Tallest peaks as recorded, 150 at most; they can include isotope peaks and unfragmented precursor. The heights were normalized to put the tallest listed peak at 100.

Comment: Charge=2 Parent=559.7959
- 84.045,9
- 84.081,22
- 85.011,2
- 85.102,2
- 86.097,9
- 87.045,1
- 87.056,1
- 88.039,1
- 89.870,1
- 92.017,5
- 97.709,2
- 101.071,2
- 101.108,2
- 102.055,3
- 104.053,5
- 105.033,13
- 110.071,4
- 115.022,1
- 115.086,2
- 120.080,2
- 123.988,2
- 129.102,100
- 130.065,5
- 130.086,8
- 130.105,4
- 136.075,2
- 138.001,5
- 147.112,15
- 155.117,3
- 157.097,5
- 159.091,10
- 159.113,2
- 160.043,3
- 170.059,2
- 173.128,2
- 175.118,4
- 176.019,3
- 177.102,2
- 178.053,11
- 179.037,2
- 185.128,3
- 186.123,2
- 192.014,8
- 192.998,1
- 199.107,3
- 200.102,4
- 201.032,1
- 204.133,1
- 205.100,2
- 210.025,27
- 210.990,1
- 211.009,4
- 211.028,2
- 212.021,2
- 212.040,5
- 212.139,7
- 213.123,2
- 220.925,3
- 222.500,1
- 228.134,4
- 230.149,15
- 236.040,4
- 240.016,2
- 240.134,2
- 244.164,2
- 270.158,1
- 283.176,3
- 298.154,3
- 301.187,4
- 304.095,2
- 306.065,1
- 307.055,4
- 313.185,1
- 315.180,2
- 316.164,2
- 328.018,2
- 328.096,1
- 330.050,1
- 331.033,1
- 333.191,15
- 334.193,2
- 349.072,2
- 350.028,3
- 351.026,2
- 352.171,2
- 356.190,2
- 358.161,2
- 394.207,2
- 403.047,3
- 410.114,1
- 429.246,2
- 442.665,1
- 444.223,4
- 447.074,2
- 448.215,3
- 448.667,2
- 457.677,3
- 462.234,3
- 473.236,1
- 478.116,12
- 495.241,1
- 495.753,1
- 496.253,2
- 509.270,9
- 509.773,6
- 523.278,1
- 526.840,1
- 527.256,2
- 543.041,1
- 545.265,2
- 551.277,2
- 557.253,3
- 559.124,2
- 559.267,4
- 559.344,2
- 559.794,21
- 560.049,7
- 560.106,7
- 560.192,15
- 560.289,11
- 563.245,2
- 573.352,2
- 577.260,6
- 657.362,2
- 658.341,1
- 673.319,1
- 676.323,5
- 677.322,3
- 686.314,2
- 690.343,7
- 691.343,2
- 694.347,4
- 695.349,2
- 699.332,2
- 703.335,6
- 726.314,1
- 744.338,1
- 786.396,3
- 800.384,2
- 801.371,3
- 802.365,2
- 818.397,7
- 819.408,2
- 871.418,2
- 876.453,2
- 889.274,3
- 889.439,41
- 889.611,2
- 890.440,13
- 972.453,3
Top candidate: TKAQLDEWK
Confidence in the match: 99%
Formula: C50H79N13O16
Calculated monoisotopic mass: 1117.5768 Da
Precursor mass error: +0.4 ppm
Share of listed intensity explained: 51%
Backbone bonds with an ion: 8 of 8
Stretches of unproven order: none
Fragment assignments: 84.045 -> Imm-E-H2O; 84.081 -> Imm-K-NH3; 86.097 -> Imm-L/I; 88.039 -> Imm-D; 101.071 -> Imm-Q; 101.108 -> Imm-K; 102.055 -> Imm-E; 129.102 -> y1-H2O; 130.086 -> y1-NH3; 130.105 -> y1-H2O+i; 147.112 -> y1; 159.091 -> Imm-W; 212.139 -> b2-H2O; 213.123 -> b2-NH3; 230.149 -> b2; 283.176 -> b3-H2O; 301.187 -> b3; 313.185 -> int. AQL; 315.180 -> y2-H2O; 316.164 -> y2-NH3; 333.191 -> y2; 334.193 -> y2+i; 358.161 -> int. LDE; 429.246 -> b4; 444.223 -> y3-H2O; 462.234 -> y3; 509.270 -> y8^2; 509.773 -> y8^2+i; 551.277 -> parent-NH3^2; 559.794 -> parent^2; 577.260 -> y4; 673.319 -> y5-NH3; 690.343 -> y5; 691.343 -> y5+i; 786.396 -> b7; 801.371 -> y6-NH3; 818.397 -> y6; 889.439 -> y7; 890.440 -> y7+i

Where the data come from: Species listed for the study: Homo sapiens and Mus musculus. Protein digestion was performed with trypsin. Measured on Q Exactive.